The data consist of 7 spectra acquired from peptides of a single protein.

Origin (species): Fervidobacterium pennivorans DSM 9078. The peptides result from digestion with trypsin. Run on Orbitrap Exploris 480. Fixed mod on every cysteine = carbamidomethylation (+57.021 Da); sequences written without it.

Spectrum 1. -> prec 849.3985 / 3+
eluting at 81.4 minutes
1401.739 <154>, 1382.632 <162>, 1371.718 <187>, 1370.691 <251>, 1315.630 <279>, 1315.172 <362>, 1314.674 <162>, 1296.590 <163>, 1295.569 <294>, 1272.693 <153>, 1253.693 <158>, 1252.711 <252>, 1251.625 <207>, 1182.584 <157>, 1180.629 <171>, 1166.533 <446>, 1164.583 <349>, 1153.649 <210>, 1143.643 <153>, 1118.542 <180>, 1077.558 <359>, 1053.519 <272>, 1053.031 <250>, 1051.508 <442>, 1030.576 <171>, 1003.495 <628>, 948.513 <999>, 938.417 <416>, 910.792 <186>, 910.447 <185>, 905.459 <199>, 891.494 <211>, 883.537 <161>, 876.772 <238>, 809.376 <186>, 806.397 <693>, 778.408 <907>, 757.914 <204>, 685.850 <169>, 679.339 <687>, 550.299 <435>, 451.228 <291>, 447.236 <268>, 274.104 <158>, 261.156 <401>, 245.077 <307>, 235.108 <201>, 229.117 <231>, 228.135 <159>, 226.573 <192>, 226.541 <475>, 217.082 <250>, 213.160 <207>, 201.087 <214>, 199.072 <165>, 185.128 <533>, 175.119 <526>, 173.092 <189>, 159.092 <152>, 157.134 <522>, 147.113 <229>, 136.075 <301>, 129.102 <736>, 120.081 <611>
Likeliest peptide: AIVEHGSDELDESSEGLVEVFER
Confidence in the match: near certain, 99%
Marked peaks: Imm-F 120.081, a2 157.134, y1 175.119, b2 185.128, internal ES-H2O 199.072, internal IV 213.160, internal ES 217.082, internal VE 229.117, internal DE 245.077, internal SEG 274.104, y3 451.228, b5 550.299, y5 679.339, y6 778.408, b8 809.376, y7 891.494, b9 938.417, y8 948.513, b10 1051.508, y9 1077.558, y10 1164.583, b11 1166.533, y11 1251.625, b12 1295.569

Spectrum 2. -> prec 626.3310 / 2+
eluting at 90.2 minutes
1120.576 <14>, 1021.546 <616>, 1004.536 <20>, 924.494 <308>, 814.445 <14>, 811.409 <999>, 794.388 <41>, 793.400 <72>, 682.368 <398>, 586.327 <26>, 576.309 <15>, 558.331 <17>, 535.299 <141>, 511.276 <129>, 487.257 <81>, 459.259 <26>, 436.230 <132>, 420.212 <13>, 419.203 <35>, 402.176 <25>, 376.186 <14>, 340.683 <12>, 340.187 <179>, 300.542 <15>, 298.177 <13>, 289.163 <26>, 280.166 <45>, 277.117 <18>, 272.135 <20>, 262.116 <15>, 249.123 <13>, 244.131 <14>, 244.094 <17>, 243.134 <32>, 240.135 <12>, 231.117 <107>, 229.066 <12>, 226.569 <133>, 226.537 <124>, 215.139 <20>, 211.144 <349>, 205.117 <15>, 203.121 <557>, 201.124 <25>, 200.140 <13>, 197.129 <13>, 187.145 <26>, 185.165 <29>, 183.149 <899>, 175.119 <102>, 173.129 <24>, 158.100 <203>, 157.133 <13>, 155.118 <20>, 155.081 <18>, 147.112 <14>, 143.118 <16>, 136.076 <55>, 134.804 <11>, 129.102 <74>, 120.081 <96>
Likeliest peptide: MVPIEFVFNR
Confidence in the match: near certain, 99%
Marked peaks: Imm-F 120.081, y1 175.119, internal PI-CO 183.149, internal VP 197.129, a2 203.121, internal PI 211.144, internal IE-CO 215.139, b2 231.117, internal IE 243.134, internal EF-CO 249.123, internal FN 262.116, y2-NH3 272.135, internal EF 277.117, y2 289.163, internal PIE 340.187, internal EFV 376.186, y3-NH3 419.203, y3 436.230, internal PIEF 487.257, y8++ 511.276, y4 535.299, internal PIEFV 586.327, y5 682.368, y6-H2O 793.400, y6-NH3 794.388, y6 811.409, y7 924.494, y8 1021.546

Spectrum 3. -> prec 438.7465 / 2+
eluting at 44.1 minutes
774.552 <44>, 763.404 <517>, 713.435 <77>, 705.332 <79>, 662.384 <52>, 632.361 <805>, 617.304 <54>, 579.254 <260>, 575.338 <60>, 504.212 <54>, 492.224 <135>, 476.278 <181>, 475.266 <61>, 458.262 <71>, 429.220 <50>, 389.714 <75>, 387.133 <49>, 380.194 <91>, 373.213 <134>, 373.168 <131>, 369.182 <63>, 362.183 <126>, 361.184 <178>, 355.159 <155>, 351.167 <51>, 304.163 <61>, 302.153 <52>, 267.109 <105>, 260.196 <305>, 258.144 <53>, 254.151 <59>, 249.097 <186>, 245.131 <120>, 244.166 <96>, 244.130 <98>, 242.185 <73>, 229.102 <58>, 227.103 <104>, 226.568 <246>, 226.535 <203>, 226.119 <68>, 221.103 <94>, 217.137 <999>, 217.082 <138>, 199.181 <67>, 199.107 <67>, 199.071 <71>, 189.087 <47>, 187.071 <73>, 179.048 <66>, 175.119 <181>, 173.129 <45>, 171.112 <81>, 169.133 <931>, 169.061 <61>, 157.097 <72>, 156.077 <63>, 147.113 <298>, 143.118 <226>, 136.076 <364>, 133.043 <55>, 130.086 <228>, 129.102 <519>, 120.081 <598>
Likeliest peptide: IMGVSEIK
Confidence in the match: near certain, 99%
Marked peaks: y1-H2O 129.102, y1-NH3 130.086, y1 147.113, a2 217.137, internal GVS-H2O 226.119, y2-H2O 242.185, internal GVS 244.130, b2 245.131, y2 260.196, b3 302.153, y4-H2O 458.262, y5 575.338, b6 617.304, y6 632.361, y7 763.404

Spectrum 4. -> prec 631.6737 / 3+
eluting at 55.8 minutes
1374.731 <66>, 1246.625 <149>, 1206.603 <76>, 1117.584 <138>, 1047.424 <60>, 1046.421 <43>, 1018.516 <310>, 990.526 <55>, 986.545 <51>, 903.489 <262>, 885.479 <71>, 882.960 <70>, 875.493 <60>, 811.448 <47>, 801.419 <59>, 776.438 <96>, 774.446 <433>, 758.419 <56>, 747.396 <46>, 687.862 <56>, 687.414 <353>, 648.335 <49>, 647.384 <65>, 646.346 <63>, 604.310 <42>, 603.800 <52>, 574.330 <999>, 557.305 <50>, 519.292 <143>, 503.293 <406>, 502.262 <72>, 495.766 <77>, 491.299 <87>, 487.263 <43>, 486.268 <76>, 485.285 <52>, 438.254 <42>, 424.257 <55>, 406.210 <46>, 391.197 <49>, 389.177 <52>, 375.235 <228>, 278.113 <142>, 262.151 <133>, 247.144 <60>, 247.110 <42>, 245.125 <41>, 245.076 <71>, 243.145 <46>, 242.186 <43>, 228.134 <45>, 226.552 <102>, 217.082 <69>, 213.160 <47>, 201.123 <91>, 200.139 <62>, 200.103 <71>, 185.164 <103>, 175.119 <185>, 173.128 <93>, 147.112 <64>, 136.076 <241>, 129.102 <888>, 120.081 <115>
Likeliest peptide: KYNIKEVDESLAQLSR
Confidence in the match: near certain, 99%
Marked peaks: Imm-Y 136.076, internal SL-CO 173.128, y1 175.119, internal AQ 200.103, internal NI-CO 200.139, internal SL 201.123, internal ES 217.082, internal NI 228.134, internal IK 242.186, y4-H2O++ 243.145, internal DE 245.076, y2-NH3 245.125, y2 262.151, internal YN 278.113, y3 375.235, internal YNI 391.197, b3 406.210, b7++ 438.254, y4-H2O 485.285, y4-NH3 486.268, a4 491.299, b8++ 495.766, b4-NH3 502.262, y4 503.293, b4 519.292, y5-NH3 557.305, y5 574.330, b10++ 603.800, b5 647.384, y6 687.414, y12++ 687.862, b6-H2O 758.419, y7 774.446, b7 875.493, y15++ 882.960, y8-H2O 885.479, y8 903.489, b8 990.526, y9 1018.516, y10 1117.584, b10 1206.603, y11 1246.625, y12 1374.731

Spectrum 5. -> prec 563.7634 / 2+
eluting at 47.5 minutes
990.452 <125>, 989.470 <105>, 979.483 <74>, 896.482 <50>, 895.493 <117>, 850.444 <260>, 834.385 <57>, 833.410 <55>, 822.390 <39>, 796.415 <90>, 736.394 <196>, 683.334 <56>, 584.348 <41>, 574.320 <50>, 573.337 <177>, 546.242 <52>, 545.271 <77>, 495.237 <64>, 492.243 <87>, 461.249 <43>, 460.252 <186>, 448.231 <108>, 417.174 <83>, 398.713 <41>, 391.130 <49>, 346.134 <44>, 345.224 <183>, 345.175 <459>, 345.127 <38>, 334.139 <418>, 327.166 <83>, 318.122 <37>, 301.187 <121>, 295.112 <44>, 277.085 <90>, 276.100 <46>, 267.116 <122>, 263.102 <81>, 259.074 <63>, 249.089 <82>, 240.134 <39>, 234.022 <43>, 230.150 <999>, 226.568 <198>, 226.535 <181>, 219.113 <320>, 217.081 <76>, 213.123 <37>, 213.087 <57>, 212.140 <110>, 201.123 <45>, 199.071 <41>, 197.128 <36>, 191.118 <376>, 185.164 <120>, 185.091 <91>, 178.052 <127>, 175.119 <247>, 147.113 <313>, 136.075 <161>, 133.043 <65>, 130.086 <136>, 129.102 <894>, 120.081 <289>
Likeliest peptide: M(ox)ENYLDAVR
Confidence in the match: near certain, 99%
Marked peaks: Imm-Y 136.075, y1 175.119, b2-CH4SO 213.087, a2 249.089, b2-H2O 259.074, b2 277.085, y3 345.224, b3 391.130, y4 460.252, y5 573.337, y6 736.394, y7-NH3 833.410, y7 850.444, y8 979.483

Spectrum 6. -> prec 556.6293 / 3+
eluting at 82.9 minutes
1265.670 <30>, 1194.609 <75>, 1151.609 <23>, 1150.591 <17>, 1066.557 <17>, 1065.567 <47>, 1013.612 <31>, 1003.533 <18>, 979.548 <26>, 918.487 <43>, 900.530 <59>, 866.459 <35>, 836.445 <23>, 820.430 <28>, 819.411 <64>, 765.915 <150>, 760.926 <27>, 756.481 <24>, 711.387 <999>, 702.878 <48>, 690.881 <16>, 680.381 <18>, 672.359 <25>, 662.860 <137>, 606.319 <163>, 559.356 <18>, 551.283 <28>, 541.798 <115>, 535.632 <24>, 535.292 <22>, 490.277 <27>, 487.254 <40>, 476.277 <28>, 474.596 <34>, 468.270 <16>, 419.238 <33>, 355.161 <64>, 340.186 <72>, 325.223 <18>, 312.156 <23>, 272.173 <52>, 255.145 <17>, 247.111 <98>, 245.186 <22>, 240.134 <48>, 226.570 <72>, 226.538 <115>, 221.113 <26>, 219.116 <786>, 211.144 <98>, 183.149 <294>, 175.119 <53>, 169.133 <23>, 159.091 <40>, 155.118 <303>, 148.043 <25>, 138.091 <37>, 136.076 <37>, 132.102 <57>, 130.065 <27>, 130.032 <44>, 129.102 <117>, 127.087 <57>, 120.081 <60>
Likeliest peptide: M(ox)VPIEFVFNRFPR
Confidence in the match: near certain, 99%
Marked peaks: Imm-F 120.081, y1 175.119, internal PI-CO 183.149, internal PI 211.144, a2 219.116, b2 247.111, y2-NH3 255.145, y2 272.173, internal PIE 340.186, y3 419.238, y7++ 468.270, y11+++ 474.596, internal PIEF 487.254, y8++ 541.798, y9++ 606.319, y10++ 662.860, y5-NH3 672.359, y11-NH3++ 702.878, y11++ 711.387, y12++ 760.926, y6 836.445, y7-NH3 918.487, y8-NH3 1065.567, y9-NH3 1194.609

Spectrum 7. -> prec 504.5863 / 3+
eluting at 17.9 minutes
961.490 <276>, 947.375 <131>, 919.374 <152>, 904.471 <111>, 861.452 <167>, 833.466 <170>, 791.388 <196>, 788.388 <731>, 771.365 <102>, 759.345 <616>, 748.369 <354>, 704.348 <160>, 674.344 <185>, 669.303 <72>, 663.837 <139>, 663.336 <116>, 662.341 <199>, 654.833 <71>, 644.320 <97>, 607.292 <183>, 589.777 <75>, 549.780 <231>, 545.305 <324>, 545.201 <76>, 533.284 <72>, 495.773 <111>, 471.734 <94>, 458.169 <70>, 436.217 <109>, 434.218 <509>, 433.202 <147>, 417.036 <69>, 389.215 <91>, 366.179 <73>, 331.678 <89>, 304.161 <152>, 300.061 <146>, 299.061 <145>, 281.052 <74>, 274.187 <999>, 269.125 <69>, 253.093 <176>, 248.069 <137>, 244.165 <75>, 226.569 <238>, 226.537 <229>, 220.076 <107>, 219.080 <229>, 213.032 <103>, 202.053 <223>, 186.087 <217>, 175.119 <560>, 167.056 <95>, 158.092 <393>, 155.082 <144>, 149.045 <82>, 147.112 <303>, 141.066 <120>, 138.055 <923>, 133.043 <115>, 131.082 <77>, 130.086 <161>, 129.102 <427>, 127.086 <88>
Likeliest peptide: NAIDHGIETKEER
Confidence in the match: near certain, 99%
Marked peaks: a2 158.092, y1 175.119, b2 186.087, y2 304.161, y5++ 331.678, internal IDH 366.179, y3 433.202, y9++ 549.780, y10++ 607.292, y11-H2O++ 654.833, y5 662.341, y11++ 663.837, y6 791.388, y7 904.471, y8 961.490
Apparently also in the isolation window: AM(ox)NEGVDVR (2+, m/z 503.73): b2 219.080, y2 274.187, y3 389.215, y5 545.305, y6 674.344, y7 788.388

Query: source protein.
Chemotaxis protein CheA (Ferpe_0477, H9UAS3).

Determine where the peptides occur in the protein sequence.
MENYLDAVR (68-76), AIVEHGSDELDESSEGLVEVFER (103-125), IMGVSEIK (254-261), KYNIKEVDESLAQLSR (333-348), MVPIEFVFNR (362-371), MVPIEFVFNRFPR (362-374), NAIDHGIETKEER (416-428).

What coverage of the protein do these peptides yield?
Covered: 82 of 681 residues = 12%.